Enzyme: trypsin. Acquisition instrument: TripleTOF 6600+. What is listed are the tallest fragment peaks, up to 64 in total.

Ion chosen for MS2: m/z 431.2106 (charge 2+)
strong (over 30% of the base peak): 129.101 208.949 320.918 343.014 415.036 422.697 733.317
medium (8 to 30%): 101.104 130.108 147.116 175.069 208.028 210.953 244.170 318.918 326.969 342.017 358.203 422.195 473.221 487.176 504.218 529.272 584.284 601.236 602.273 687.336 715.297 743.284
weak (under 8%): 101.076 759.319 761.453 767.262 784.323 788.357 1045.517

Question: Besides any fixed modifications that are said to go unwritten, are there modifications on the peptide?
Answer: No, nothing to report.

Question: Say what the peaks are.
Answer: y2 +PK = 244.17 | y3 +N = 358.20 | y5 +ED = 602.27 | y6 +M = 733.32 | b4 = 504.22 | b6 +NP = 715.30 | y1-18 = 129.10 | b4-17 = 487.18 | b5-17 = 601.24 | parent-18^2 = 422.20 | parent-17^2 = 422.70

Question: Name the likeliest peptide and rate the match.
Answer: KMEDNPK
Confidence: 98%